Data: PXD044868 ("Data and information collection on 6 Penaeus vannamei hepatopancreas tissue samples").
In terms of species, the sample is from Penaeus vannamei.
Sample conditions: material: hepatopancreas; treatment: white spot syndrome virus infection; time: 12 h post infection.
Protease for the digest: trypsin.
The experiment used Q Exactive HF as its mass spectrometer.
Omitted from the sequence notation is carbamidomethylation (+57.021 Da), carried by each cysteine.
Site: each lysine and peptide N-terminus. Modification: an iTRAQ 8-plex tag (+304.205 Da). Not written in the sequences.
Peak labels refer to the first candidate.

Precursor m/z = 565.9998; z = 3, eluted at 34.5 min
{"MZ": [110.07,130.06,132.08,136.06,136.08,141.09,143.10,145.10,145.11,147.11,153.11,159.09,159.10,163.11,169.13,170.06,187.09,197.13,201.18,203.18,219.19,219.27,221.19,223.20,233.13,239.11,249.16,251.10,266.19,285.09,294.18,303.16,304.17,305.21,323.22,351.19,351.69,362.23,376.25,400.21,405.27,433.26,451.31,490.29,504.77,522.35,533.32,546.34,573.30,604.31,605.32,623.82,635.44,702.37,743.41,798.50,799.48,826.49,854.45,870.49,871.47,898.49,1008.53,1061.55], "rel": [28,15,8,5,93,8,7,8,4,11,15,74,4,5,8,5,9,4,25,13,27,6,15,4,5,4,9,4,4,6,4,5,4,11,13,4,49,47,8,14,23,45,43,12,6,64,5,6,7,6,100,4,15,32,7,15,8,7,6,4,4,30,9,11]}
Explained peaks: 136.08 imm Y, 169.13 internal-PV-CO, 197.13 internal-PV, 294.18 internal-PPV, 376.25 b1, 451.31 y1, 490.29 b2, 522.35 y2, 546.34 y7++, 605.32 b3, 635.44 y3, 702.37 b4, 798.50 y4, 870.49 a6, 898.49 b6, 1061.55 b7
Matches:
#1 ANDPPVYLAK - 99%
Chemical formula: C64[13C]14H126N18[15N]2O21
Monoisotopic mass: 1694.9817 Da
Precursor mass error: -2.4 ppm
Share of listed intensity explained: 43%
Backbone bonds with an ion: 8 of 9
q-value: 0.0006
Protein: Protein disulfide-isomerase (C7M84_004883, A0A423TJ95)
Protein's organism: Penaeus vannamei
Measured neutral mass: 1694.978 Da
Stretches of unproven order: P5-V6